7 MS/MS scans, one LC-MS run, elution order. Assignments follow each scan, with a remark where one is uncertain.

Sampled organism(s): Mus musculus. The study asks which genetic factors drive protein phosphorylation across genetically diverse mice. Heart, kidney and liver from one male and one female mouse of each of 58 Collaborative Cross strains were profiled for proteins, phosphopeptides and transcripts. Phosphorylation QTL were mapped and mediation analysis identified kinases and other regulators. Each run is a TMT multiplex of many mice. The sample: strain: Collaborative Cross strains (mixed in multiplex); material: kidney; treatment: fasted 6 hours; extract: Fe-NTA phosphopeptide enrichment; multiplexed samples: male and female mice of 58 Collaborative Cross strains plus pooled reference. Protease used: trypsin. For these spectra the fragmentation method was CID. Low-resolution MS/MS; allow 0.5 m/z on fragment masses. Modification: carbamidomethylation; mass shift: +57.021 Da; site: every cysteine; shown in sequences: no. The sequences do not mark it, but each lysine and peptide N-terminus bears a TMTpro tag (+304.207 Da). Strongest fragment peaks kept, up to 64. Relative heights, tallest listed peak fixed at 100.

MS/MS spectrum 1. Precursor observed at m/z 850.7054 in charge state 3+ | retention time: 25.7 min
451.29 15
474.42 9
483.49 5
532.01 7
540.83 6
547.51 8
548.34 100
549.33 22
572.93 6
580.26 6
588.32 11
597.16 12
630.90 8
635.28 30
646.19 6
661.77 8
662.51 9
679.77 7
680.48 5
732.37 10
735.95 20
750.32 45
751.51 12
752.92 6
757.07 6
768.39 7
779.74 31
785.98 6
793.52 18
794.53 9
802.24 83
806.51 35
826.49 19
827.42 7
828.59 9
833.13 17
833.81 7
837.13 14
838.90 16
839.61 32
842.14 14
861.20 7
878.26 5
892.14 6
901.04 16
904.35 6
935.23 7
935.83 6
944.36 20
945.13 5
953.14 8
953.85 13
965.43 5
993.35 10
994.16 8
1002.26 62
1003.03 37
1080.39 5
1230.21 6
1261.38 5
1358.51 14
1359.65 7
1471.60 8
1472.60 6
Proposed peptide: SAS(ph)SDTS(ph)EELNSQDSPK
Confidence in the match: speculative, 15%
Alternative assignments: SASS(ph)DTS(ph)EELNSQDSPK, speculative, 15%; SAS(ph)S(ph)DTSEELNSQDSPK, speculative, 15%; SAS(ph)SDT(ph)SEELNSQDSPK, speculative, 10%
Localization is not certain.
Neutral mass: 2549.094 Da
Identified fragments (first sequence):
y1: 451.29
y2: 548.34
y3: 635.28
y4: 750.32
y6: 965.43
y8(2+): 597.16
b9: 1358.51
b9(2+): 679.77
b10: 1471.60
b11(2+): 793.52
b12(2+): 837.13
b13(2+): 901.04
y4-18: 732.37
b9-98(2+): 630.90
b15-98(2+): 953.14
y8-17(2+) or y8-18(2+): 588.32
b15(2+) or b7-98: 1002.26
y2 M+1: 549.33
y4 M+1: 751.51
b9 M+1: 1359.65
b10 M+1: 1472.60

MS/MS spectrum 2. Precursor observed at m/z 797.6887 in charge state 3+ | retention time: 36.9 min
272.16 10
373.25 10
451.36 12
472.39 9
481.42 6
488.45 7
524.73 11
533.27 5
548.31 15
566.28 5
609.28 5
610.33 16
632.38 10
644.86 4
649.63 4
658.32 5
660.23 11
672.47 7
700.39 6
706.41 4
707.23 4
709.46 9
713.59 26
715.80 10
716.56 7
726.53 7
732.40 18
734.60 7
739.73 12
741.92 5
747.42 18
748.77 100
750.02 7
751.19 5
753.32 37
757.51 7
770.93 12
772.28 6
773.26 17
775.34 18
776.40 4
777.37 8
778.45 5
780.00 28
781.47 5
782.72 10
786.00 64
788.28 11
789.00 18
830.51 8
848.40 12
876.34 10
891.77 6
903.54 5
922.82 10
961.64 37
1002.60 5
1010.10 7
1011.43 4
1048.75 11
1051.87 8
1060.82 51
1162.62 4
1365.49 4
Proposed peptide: EVVDTLSNGS(ph)ETDGDDTPR
Confidence in the match: firm, 98%
Bonds covered: 13 of 18; Neutral mass: 2390.044 Da
Identified fragments:
y2: 272.16
y3: 373.25
y6: 660.23
y7: 775.34
y8: 876.34
y12(2+): 672.47
y13(2+): 715.80
y14(2+): 772.28
b2: 533.27
b3: 632.38
b4: 747.42
b5: 848.40
b6: 961.64
b8: 1162.62
b9(2+): 610.33
b16(2+): 1010.10
b17(2+): 1060.82
y11-98(2+): 566.28
b5-18: 830.51
b10-98(2+): 644.86
b11-98(2+): 709.46
b15-98(2+): 903.54
b17-98(2+): 1011.43
y7 M+1: 776.40

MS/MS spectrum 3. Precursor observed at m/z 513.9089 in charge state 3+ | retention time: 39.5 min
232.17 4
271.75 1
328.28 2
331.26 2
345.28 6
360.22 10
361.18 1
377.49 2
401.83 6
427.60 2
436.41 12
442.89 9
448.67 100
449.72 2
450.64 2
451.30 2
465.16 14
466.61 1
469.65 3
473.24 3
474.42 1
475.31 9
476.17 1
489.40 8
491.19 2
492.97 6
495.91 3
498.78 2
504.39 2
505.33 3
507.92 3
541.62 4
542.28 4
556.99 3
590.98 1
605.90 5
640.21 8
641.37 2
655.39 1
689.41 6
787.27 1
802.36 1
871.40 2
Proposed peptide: SVS(ph)ELS(ph)LQGR
Confidence in the match: fair, 70%
Alternative assignments: S(ph)VSELS(ph)LQGR, speculative, 20%
Localization is not certain.
Neutral mass: 1538.705 Da
Identified fragments (first sequence):
y2: 232.17
y3: 360.22
y5: 640.21
y6(2+): 377.49
y6-98: 655.39
b4-98: 689.41
b5-98: 802.36
b5-98(2+): 401.83
b8-98(2+): 605.90
y3 M+1: 361.18
y5 M+1: 641.37

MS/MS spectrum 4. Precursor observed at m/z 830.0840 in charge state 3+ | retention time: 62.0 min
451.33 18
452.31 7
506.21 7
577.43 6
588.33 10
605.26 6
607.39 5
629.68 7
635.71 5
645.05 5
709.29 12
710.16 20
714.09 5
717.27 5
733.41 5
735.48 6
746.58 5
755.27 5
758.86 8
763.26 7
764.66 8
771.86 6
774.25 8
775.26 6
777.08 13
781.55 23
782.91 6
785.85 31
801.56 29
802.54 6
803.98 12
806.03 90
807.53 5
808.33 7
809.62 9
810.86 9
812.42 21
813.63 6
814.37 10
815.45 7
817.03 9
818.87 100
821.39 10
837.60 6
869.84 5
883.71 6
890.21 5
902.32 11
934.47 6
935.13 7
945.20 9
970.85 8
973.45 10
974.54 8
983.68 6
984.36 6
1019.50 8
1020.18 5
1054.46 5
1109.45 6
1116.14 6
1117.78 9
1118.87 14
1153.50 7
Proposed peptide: TNSPSIS(ph)PSMLSNAEHK
Confidence in the match: speculative, 30%
Alternative assignments: TNS(ph)PSISPSMLSNAEHK, speculative, 25%; TNSPS(ph)ISPSMLSNAEHK, speculative, 25%
Localization is not certain.
Neutral mass: 2487.230 Da
Identified fragments (first sequence):
y1: 451.33
y2: 588.33
y3: 717.27
y5: 902.32
y10(2+): 709.29
b3: 607.39
b16(2+): 1019.50
b7-98: 973.45
b7-17: 1054.46
b16-98(2+): 970.85
y1 M+1: 452.31

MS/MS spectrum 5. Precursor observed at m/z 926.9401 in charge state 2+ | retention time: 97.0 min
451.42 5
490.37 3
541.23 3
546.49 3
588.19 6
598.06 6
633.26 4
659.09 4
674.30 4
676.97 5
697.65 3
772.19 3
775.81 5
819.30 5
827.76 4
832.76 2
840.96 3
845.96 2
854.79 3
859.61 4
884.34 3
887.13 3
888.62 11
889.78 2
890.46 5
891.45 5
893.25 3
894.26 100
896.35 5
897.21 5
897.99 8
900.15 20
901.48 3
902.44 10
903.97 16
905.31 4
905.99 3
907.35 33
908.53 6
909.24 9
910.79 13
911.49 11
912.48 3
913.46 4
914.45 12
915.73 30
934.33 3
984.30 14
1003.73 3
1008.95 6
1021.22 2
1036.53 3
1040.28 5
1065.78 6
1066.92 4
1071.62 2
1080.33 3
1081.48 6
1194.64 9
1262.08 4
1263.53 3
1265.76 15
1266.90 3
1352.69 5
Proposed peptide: AAVQMEFLASS(ph)ESV
Confidence in the match: fair, 65%
Alternative assignments: AAVQMEFLASSES(ph)V, speculative, 25%
Localization is not certain.
Neutral mass: 1851.866 Da
Identified fragments (first sequence):
y5: 588.19
y6: 659.09
y7: 772.19
b3: 546.49
b8: 1194.64
b9: 1265.76
b10: 1352.69
y5-98: 490.37
y8-18: 901.48
b9 M+1: 1266.90

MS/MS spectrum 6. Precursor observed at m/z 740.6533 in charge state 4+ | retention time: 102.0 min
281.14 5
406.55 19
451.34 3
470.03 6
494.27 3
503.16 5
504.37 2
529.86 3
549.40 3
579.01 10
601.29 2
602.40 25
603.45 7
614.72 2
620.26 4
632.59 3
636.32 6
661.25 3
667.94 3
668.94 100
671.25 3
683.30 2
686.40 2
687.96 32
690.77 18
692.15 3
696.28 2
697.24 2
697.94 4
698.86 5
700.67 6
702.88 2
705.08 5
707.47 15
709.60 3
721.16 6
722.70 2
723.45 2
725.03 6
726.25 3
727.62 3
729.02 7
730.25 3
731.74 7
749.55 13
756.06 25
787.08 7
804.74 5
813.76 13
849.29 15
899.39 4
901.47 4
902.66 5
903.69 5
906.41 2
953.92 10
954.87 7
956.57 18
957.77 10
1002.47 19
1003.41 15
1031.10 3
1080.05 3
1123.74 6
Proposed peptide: TPVLPSGPPIADPWAPSS(ph)PTRK
Confidence in the match: fair, 70%
Alternative assignments: TPVLPSGPPIADPWAPS(ph)SPTRK, speculative, 15%; TPVLPSGPPIADPWAPSSPT(ph)RK, speculative, 15%
Localization is not certain.
Neutral mass: 2958.584 Da
Identified fragments (first sequence):
y1: 451.34
y7(2+): 579.01
y10(2+): 756.06
y11(2+): 813.76
y12(2+): 849.29
y15(2+): 1002.47
y15(3+): 668.94
y16(2+): 1031.10
y16(3+): 687.96
b3: 602.40
b7: 956.57
b11(2+): 667.94
b15(2+): 902.66
y7-98(2+): 529.86
y14(2+) or y15-98(2+): 953.92
b3 M+1: 603.45
b7 M+1: 957.77

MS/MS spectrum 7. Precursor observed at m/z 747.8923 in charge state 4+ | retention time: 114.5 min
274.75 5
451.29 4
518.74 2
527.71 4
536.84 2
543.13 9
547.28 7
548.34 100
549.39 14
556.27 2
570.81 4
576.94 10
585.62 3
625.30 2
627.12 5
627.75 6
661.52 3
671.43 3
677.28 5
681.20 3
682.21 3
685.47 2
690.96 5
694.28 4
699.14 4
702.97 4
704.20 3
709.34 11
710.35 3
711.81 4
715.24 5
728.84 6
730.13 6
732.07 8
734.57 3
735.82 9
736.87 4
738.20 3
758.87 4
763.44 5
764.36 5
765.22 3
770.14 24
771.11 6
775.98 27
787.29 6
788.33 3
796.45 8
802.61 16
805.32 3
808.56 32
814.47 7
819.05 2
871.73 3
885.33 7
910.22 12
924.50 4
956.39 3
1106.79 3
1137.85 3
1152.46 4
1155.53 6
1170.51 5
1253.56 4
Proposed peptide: S(ph)APSSAPSTPLSTDAPEFLSIPK
Confidence in the match: tentative, 55%
Alternative assignments: SAPS(ph)SAPSTPLSTDAPEFLSIPK, speculative, 15%; SAPSS(ph)APSTPLSTDAPEFLSIPK, speculative, 10%
Localization is not certain.
Neutral mass: 2987.540 Da
Identified fragments (first sequence):
y1: 451.29
y2: 548.34
y3: 661.52
y14(2+): 910.22
b2: 543.13
b5: 814.47
b6: 885.33
b9: 1170.51
b11(2+): 690.96
b4-18: 709.34
b6-98: 787.29
b9-18: 1152.46
b12-98(2+): 685.47
b13-98(2+): 735.82
b13-18(2+): 775.98
y2 M+1: 549.39
b4-18 M+1: 710.35
b6-98 M+1: 788.33